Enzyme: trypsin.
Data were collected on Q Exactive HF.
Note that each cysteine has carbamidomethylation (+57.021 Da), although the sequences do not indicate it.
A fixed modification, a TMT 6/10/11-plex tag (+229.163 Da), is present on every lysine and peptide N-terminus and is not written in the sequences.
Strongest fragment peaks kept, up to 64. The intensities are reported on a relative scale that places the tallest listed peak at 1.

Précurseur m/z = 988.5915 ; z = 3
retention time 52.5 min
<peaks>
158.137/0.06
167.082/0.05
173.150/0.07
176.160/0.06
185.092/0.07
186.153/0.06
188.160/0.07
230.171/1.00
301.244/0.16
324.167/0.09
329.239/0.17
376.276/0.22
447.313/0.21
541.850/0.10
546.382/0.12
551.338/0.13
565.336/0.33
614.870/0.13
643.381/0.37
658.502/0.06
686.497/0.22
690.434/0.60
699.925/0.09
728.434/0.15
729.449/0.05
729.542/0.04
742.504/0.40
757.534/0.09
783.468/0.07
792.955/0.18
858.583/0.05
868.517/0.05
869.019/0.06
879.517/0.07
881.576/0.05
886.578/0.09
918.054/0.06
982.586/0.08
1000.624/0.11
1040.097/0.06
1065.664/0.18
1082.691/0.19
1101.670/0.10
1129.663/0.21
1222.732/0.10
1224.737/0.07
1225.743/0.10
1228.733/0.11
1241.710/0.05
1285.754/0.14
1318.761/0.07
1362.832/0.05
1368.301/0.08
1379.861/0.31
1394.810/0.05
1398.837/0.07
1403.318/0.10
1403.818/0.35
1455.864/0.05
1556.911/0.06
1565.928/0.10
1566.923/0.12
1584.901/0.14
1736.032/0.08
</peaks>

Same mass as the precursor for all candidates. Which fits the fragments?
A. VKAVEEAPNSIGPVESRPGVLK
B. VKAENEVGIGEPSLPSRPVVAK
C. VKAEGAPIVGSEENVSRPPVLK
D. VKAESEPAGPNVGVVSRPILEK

Option B: VKAENEVGIGEPSLPSRPVVAK.

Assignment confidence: confident
Identified fragments: 167.082 -> int. PS-H2O, 185.092 -> int. PS, 230.171 -> whole tag, 301.244 -> a1, 329.239 -> b1, 376.276 -> y1, 447.313 -> y2, 541.850 -> y8 2+, 546.382 -> y3, 565.336 -> b6 2+, 614.870 -> b7 2+, 643.381 -> b8 2+, 658.502 -> a2, 686.497 -> b2, 690.434 -> y11 2+, 699.925 -> b9 2+, 728.434 -> b10 2+, 729.542 -> a3, 742.504 -> y5, 757.534 -> b3, 783.468 -> y13 2+, 792.955 -> b11 2+, 858.583 -> a4, 868.517 -> y15 2+, 869.019 -> y15 2+ isotope, 881.576 -> y6-NH3, 886.578 -> b4, 918.054 -> y16 2+, 1000.624 -> b5, 1065.664 -> y8-NH3, 1082.691 -> y8, 1101.670 -> a6, 1129.663 -> b6, 1228.733 -> b7, 1285.754 -> b8, 1362.832 -> y11-NH3, 1379.861 -> y11, 1398.837 -> b9, 1455.864 -> b10, 1556.911 -> a11, 1565.928 -> y13, 1566.923 -> y13 isotope, 1584.901 -> b11, 1736.032 -> y15